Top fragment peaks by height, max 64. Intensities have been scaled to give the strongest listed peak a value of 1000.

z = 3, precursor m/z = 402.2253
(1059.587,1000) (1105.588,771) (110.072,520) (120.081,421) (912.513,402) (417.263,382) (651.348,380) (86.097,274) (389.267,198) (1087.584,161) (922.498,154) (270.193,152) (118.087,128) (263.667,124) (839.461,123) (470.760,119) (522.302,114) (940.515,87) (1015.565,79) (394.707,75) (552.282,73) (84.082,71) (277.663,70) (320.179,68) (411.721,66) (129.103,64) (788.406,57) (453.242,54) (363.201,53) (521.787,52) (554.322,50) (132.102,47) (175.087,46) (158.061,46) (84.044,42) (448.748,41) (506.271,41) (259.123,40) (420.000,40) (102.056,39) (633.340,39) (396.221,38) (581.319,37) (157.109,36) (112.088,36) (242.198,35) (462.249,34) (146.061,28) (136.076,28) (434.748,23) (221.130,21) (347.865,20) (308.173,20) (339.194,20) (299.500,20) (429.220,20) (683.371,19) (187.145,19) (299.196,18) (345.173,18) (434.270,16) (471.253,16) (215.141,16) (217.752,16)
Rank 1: RLFHERTFV
Match confidence: 99%
Lower-ranked matches: nothing close
Calculated mass: 1203.6513 Da; Explained intensity: 71%; Bond coverage: 7 of 8; Measured neutral mass: 1203.654 Da; Residues the ladder does not order: R1-L2
Fragment ions: 84.044 is immonium E-H2O; 86.097 is immonium L/I; 102.056 is immonium E; 110.072 is immonium H; 112.088 is immonium R-NH3; 118.087 is y1; 120.081 is immonium F; 242.198 is a2; 270.193 is b2; 277.663 is b4²⁺; 389.267 is a3; 394.707 is y6²⁺; 396.221 is parent-H2O³⁺; 411.721 is b6-NH3²⁺; 417.263 is b3; 462.249 is b7-NH3²⁺; 470.760 is b7²⁺; 522.302 is y4; 554.322 is b4; 633.340 is y5-H2O; 651.348 is y5; 683.371 is b5; 788.406 is y6; 839.461 is b6; 912.513 is a7; 922.498 is b7-H2O; 940.515 is b7; 1059.587 is a8; 1087.584 is b8

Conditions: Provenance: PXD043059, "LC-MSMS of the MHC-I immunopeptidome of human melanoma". Sample organism: Homo sapiens. The sample: extract: MHC class I immunoprecipitated peptides. The peptides were analyzed without enzymatic digestion. The instrument in this experiment was orbitrap.